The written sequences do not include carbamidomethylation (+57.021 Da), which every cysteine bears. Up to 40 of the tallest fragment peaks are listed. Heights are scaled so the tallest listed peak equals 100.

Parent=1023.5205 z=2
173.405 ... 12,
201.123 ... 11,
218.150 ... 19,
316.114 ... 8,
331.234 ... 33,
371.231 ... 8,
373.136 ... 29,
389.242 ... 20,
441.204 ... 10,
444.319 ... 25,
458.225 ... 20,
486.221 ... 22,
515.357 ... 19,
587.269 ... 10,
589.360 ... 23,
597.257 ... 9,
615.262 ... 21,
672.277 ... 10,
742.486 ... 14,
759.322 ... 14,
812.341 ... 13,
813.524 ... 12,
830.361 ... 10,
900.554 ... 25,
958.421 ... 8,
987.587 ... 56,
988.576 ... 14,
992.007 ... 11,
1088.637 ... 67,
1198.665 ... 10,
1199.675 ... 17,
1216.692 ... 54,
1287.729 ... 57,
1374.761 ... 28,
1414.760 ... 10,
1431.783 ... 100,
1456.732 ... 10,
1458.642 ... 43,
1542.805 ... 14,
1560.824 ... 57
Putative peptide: GAQ(+0.98)DLQ(+0.98)GSAQTSSANLAIIAK
Confidence: strong
Modifications: deamidation on Q3 and deamidation on Q6
Formula: C85H144N24O34
Monoisotopic mass: 2045.0277 Da
Bond coverage: 15 of 20
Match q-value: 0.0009
Measured neutral mass: 2045.026 Da
Fragment annotation:
* 218.150 = y2
* 331.234 = y3
* 444.319 = y4
* 515.357 = y5
* 742.486 = y7
* 813.524 = y8
* 900.554 = y9
* 987.587 = y10
* 1088.637 = y11
* 1216.692 = y12
* 1287.729 = y13
* 1374.761 = y14
* 1431.783 = y15
* 1560.824 = y16
* 373.136 = b4
* 486.221 = b5
* 615.262 = b6
* 759.322 = b8
* 830.361 = b9
* 958.421 = b10
* 201.123 = y2-NH3
* 1199.675 = y12-NH3
* 1414.760 = y15-NH3
* 1542.805 = y16-H2O
* 597.257 = b6-H2O
* 812.341 = b9-H2O
* 458.225 = a5
* 587.269 = a6
* 316.114 = AQ(+0.98)D internal

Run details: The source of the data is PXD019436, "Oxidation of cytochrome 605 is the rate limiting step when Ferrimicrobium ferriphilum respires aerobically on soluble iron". Sample origin: Ferrimicrobium acidiphilum DSM 19497. Conditions of this sample: strain: DSM 19497; material: cells. Proteolytic enzyme: trypsin. Fragment spectra were generated by HCD and measured on Orbitrap Fusion.